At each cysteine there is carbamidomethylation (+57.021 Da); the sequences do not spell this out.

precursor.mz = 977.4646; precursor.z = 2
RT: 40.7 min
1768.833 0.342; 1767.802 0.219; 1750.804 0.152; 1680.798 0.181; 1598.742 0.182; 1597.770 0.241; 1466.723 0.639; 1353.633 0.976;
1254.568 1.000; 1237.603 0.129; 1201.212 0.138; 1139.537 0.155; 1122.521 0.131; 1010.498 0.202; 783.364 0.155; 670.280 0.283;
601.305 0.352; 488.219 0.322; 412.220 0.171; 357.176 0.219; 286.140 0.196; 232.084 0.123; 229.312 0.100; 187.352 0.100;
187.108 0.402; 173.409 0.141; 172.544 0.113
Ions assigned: 187.108 y2, 286.140 b3, 357.176 b4, 488.219 b5, 601.305 b6, 670.280 y7, 783.364 y8, 1010.498 y10, 1122.521 y11-NH3, 1139.537 y11, 1254.568 y12, 1353.633 y13, 1466.723 y14, 1597.770 y15, 1680.798 b16, 1750.804 b17-NH3, 1767.802 b17
First choice: GDLAMLVDENLIHGSDSPA (near certain)
Modified residues: none
Formula: C82H132N22O31S
Cleavages seen: 11 of 18

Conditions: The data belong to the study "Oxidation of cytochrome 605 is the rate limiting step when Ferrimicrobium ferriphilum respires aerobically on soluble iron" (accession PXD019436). The sample was obtained from Ferrimicrobium acidiphilum DSM 19497. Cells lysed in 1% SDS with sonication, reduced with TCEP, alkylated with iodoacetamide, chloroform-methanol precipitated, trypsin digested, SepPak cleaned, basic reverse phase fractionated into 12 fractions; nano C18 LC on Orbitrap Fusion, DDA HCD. Recorded for this sample: strain: DSM 19497; material: cells. Proteolysis was carried out with trypsin. Measured on Orbitrap Fusion (HCD).